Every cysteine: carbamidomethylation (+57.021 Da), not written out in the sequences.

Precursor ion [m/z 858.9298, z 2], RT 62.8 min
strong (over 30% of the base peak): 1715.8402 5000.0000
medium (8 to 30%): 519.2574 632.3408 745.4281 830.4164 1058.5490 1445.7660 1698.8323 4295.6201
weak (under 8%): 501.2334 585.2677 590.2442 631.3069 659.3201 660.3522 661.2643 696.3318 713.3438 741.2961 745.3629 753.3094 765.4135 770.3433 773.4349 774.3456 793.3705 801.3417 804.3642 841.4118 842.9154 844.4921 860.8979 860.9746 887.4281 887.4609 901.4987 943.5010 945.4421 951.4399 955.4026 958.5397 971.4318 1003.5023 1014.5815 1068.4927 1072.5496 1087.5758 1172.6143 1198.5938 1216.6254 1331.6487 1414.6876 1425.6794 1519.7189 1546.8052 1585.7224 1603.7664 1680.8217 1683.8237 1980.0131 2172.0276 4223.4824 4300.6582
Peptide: YKYGFDIPVDAICR
Assignment confidence: strong
Modified residues: only the fixed ones; Elemental formula: C79H117N19O22S; Theoretical neutral mass: 1715.8341 Da; Observed mass: 1715.845 Da; Residues whose order the peaks leave open: Y1-K2, Y3-F5, P8-R14
Identified fragments: 830.4164 (y7) | 943.5010 (y8 +I) | 1425.6794 (y12) | 713.3438 (y12++) | 659.3201 (b5) | 774.3456 (b6 +D) | 887.4281 (b7 +I)

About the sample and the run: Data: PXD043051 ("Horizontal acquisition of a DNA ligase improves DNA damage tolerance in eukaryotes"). Taxonomy: Adineta vaga. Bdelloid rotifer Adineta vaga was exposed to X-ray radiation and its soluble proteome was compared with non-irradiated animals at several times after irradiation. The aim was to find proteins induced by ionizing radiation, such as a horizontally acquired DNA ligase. Sample details: material: whole animal soluble protein extract. Digested with trypsin. Spectra were acquired on timsTOF Pro.